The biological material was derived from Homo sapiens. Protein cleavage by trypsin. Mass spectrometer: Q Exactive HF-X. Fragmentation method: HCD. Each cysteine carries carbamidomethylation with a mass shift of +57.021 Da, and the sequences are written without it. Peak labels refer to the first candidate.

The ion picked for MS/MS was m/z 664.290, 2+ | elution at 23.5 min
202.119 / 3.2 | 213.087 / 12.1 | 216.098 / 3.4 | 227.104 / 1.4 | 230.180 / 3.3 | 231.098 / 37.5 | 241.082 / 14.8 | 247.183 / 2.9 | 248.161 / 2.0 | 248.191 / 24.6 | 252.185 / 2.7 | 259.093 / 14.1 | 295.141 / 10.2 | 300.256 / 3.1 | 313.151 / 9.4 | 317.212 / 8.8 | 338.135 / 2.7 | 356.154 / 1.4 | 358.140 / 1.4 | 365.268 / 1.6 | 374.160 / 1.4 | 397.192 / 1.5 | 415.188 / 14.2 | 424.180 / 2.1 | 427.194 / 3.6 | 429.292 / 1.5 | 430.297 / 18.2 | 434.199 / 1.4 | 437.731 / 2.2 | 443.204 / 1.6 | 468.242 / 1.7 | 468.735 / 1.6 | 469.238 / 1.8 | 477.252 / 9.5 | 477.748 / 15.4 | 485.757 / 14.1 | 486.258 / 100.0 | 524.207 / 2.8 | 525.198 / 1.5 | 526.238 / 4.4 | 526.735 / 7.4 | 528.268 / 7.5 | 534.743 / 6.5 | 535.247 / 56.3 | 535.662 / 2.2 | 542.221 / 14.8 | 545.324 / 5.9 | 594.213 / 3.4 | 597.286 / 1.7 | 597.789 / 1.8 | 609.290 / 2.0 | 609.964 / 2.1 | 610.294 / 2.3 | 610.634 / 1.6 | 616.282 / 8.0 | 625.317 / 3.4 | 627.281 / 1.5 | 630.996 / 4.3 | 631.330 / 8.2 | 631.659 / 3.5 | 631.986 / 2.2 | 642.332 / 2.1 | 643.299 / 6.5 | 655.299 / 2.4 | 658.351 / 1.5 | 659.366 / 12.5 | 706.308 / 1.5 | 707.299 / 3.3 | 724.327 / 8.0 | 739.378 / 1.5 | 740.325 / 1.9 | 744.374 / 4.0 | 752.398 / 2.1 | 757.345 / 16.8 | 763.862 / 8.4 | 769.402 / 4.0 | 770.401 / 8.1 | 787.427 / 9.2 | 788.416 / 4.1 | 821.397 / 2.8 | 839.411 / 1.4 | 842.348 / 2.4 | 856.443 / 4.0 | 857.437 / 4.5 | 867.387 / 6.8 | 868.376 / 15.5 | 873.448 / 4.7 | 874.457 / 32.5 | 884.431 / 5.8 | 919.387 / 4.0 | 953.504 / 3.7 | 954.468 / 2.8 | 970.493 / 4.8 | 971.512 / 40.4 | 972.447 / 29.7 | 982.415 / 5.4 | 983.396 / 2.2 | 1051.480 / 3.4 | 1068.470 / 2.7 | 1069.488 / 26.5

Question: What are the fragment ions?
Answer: 248.191 = y2 +PK[+4.0251], 415.188 = y3 +S[+79.9663], 528.268 = y4 +I, 643.299 = y5 +D, 757.345 = y6 +N, 443.204 = y7(2+) +Q, 1069.488 = y9 +PS, 535.247 = y9(2+), 259.093 = b2 +EE, 230.180 = y2-H2O, 317.212 = y3-H3PO4, 430.297 = y4-H3PO4, 545.324 = y5-H3PO4, 313.151 = y5-H2O(2+), 659.366 = y6-H3PO4, 787.427 = y7-H3PO4, 867.387 = y7-H2O, 868.376 = y7-NH3, 434.199 = y7-H2O(2+), 874.457 = y8-H3PO4, 437.731 = y8-H3PO4(2+), 971.512 = y9-H3PO4, 1051.480 = y9-H2O, 486.258 = y9-H3PO4(2+), 526.238 = y9-H2O(2+), 526.735 = y9-NH3(2+), 241.082 = b2-H2O, 338.135 = b3-H2O, 982.415 = b9-H3PO4, 231.098 = a2, 216.098 = internal SQ, 227.104 = internal EP, 427.194 = internal PSQN, 542.221 = internal PSQND

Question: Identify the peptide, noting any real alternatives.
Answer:
1. EEPSQNDIS[+79.9663]PK[+4.0251] - confident

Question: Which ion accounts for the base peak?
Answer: The annotation at m/z 486.258 is y9-H3PO4(2+), which stands for the last 9 residues (PSQNDISPK), charge 2+ after loss of phosphoric acid.